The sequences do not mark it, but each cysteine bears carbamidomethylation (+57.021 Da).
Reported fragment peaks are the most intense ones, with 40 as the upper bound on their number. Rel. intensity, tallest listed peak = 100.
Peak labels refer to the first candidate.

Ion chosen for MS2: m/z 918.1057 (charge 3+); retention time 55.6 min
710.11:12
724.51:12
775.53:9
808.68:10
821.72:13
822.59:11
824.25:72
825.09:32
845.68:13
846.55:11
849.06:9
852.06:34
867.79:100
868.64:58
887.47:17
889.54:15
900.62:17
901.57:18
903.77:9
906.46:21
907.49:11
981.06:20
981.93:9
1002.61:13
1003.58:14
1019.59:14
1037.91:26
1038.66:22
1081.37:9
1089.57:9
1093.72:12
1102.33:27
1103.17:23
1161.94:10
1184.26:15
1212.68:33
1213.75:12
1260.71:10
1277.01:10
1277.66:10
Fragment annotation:
775.53 → y_14++
824.25 → y_15++
867.79 → y_16++
1037.91 → y_19++
1102.33 → y_20++
808.68 → y_22+++
906.46 → b_8
1019.59 → b_9
1089.57 → b_10-NH3
907.49 → b_8 13C
Interpretation: AEEGYENLLSPSDM[Oxidation]THIKSDTLASK
Match probability: 0.90
Elemental formula: C116H186N30O45S | Precursor error: +1.6 ppm | Bond coverage: 7 of 24 | Taxon: Rattus norvegicus | Order not fixed by the main ion series: A1-E3, G4-Y5, N7-L8, S12-K25

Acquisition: Sample species: Rattus norvegicus. Enzyme used for proteolysis: trypsin. Measurements were performed with Orbitrap Fusion Lumos as the instrument. Expect fragment mass errors of up to 0.5 m/z.